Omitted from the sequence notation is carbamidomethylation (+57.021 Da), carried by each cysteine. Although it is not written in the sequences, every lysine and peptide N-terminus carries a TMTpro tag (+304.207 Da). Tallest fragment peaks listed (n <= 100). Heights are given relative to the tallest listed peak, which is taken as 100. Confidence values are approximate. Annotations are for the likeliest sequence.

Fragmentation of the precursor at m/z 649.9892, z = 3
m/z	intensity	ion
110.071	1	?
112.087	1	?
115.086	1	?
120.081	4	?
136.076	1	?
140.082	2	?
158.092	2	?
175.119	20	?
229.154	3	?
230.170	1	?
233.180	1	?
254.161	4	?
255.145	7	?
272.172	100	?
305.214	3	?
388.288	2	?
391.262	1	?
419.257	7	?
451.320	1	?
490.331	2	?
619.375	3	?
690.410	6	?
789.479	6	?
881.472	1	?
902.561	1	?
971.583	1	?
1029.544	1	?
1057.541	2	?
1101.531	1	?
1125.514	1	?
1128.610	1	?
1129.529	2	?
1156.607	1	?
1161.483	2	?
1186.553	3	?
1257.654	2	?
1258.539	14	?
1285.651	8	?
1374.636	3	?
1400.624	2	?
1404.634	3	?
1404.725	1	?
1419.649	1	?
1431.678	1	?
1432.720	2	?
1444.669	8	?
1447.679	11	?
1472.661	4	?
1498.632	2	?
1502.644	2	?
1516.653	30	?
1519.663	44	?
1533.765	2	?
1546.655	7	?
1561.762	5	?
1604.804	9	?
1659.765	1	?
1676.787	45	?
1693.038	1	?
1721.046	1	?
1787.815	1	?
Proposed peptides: no reliable match

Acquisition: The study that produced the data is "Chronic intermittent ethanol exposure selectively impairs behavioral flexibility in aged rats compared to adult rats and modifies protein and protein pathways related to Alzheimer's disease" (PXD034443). Organism of origin: Rattus norvegicus. The sample: material: hippocampus; time: aged (70 weeks old at start); tmt mix: ethanol gavage and water gavage rats; fraction: 24. The digest was prepared with trypsin. The instrument used was Q Exactive HF.